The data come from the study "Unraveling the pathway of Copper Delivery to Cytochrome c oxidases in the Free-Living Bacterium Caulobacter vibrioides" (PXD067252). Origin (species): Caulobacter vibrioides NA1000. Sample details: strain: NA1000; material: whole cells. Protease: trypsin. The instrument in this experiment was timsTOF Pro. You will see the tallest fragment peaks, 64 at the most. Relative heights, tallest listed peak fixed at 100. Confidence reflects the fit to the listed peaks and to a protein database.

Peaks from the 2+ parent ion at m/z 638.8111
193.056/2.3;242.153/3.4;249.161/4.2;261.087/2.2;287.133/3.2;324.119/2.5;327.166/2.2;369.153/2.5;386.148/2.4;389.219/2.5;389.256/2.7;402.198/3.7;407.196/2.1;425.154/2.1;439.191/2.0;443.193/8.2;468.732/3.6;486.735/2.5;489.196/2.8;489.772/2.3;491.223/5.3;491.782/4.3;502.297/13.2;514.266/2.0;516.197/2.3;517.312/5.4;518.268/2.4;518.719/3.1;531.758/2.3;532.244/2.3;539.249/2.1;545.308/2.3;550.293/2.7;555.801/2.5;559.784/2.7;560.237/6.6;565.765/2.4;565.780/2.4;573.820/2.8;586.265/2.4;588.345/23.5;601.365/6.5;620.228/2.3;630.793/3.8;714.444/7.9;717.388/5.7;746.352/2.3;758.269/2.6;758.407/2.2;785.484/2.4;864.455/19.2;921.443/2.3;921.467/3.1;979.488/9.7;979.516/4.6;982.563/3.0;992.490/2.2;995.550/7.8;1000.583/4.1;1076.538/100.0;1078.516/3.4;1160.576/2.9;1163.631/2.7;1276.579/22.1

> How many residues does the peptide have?
Residues: 11.

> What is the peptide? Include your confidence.
AEPDFEAQLTR (confidence 99%)

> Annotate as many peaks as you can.
y3 389.256, int(EPDF) 489.196, y4 517.312, a5 532.244, b5 560.237, y5 588.345, y6 717.388, y7 864.455, y8 979.488, y9 1076.538

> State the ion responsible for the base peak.
m/z 1076.538: y9, the last 9 residues (PDFEAQLTR), charge 1+.

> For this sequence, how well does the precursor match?
That is an error of -1.5 ppm, since the calculated m/z is 638.8120.

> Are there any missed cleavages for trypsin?
Zero missed sites.

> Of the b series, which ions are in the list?
b5.